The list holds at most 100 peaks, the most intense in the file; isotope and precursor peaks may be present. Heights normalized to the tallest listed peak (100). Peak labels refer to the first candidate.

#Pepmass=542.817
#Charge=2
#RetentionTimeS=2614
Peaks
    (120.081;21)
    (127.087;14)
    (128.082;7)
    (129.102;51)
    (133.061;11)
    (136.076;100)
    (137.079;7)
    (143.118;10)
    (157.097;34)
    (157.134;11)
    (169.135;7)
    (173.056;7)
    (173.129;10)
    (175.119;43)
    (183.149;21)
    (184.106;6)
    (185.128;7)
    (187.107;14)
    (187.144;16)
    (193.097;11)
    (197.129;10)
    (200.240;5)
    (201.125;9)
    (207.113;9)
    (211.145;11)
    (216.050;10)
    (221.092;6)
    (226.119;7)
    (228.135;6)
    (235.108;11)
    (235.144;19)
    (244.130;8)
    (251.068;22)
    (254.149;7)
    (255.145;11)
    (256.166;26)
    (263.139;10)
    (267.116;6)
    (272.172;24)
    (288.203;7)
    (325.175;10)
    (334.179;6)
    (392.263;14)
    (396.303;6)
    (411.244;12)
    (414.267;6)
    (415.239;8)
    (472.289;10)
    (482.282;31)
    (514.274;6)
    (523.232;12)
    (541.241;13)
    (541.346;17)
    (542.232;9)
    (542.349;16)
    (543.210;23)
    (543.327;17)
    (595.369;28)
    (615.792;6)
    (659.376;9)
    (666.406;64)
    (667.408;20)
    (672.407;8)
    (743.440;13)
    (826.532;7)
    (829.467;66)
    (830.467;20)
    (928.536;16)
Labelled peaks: 175.119 y1+ +R | 411.244 y3+ +HV | 482.282 y4+ +A | 595.369 y5+ +I | 666.406 y6+ +A | 829.467 y7+ +Y | 415.239 y7++ | 928.536 y8+ +V | 157.097 b2+ +GV | 256.166 b3+ +V | 129.102 a2+ | 157.134 AI-CO internal | 185.128 AI internal | 207.113 YA-CO internal | 235.108 YA internal | 235.144 VY-CO internal | 263.139 VY internal | 136.076 imm(Y) | 137.079 imm(Y) 13C | 667.408 y6+ 13C | 830.467 y7+ 13C
Match: GVVYAIAHVR - 0.99
Molecular formula: C50H81N15O12
Matched intensity: 54%
Bonds covered: 7 of 9
Organism: Salpingoeca rosetta
Stretches of unproven order: G1-V2, H8-V9

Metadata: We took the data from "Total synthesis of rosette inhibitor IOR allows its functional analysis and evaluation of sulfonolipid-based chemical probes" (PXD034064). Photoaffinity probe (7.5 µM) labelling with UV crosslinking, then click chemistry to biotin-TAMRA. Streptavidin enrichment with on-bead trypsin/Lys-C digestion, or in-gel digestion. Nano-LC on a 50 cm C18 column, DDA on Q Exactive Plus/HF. Proteins were digested with trypsin.